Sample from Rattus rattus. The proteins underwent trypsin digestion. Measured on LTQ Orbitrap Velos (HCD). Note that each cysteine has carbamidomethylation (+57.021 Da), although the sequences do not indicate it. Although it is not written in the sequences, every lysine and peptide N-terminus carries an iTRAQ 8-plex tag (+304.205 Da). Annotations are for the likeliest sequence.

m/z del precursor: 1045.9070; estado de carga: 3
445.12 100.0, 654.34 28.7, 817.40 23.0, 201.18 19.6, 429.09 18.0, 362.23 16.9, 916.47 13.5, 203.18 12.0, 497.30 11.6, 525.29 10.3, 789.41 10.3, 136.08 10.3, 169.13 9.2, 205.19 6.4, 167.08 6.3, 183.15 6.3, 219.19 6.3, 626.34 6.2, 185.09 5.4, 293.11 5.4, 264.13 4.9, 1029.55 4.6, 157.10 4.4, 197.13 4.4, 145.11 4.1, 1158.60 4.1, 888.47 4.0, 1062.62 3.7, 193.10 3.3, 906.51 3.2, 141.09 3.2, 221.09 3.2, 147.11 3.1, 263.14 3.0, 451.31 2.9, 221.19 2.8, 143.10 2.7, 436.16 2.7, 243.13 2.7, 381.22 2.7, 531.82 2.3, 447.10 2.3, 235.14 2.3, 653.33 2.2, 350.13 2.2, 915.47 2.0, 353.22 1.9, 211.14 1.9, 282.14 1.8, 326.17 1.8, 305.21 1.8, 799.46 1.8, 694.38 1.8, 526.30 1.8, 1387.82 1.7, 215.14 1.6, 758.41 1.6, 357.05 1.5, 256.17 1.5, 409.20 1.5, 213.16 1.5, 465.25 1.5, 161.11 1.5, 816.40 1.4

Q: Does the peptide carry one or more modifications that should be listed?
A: Negative.

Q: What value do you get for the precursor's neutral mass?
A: Evaluating 3 × (m/z − 1.00728) gives 3134.699 Da.

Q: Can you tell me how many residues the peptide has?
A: 22 amino acid residues.

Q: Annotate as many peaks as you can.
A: 451.31: y1 +K, 906.51: y5, 1062.62: y6 +R, 531.82: y6(2+), 694.38: y9(2+) +PLD, 799.46: y11(2+) +PL, 362.23: b1 +G, 525.29: b2 +Y, 654.34: b3 +E, 817.40: b4 +Y, 916.47: b5 +V, 1029.55: b6 +L, 1158.60: b7 +E, 497.30: a2, 626.34: a3, 789.41: a4, 888.47: a5, 264.13: PSP-H2O internal, 282.14: PSP internal, 326.17: PLD internal, 381.22: PSPV internal, 136.08: immonium Y, 305.21: cleaved tag, 526.30: b2 isotope

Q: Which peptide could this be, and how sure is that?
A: GYEYVLEPSPVPLPLDRPQETK
Conf.: 99%
Not ruled out: none

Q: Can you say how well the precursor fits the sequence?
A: Calculated m/z: 1045.9111; error: -3.9 ppm.

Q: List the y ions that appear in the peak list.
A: y1, y5, y6, y9 and y11.

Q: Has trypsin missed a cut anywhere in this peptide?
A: None present.